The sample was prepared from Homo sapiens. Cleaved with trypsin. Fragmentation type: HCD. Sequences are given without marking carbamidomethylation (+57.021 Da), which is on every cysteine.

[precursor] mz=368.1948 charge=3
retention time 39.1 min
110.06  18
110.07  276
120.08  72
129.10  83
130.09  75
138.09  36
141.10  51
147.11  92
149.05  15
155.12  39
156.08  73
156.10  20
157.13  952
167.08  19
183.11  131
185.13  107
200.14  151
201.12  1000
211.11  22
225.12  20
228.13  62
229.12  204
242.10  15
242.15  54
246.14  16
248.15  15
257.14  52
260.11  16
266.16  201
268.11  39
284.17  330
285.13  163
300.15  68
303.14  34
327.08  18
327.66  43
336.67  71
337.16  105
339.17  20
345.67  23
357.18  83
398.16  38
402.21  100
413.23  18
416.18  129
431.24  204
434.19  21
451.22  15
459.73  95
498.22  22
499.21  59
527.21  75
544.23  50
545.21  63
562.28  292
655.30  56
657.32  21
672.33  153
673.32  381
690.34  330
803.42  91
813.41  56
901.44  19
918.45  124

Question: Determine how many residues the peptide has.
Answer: It contains 9 residues.

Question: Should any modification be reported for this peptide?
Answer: Yes, it carries deamidation on N3.

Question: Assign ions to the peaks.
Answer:
mz,ion
201.12,internal IN(deam)-CO
157.13,a2
673.32,y5-NH3
284.17,y2
690.34,y5
562.28,y4
110.07,imm(H)
431.24,y3
229.12,internal IN(deam)
266.16,y2-H2O
285.13,internal FH
416.18,internal MFH
918.45,y7
185.13,b2
337.16,y5-NH3^2+
402.21,y6^2+
459.73,y7^2+
147.11,y1
803.42,y6
357.18,internal N(deam)LQ
129.10,y1-H2O
130.09,y1-NH3
120.08,imm(F)
300.15,b3
242.15,internal LQ
257.14,internal FH-CO
544.23,internal QMFH
345.67,y5^2+
413.23,y3-H2O
260.11,internal QM
451.22,y7-NH3^2+

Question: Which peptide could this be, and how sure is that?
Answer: AIN(deam)LQMFHK - confident

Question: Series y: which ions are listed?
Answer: y1, y2, y3, y4, y5, y6 and y7.

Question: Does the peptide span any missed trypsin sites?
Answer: Count: 0.

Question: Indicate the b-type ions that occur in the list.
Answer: b2 and b3.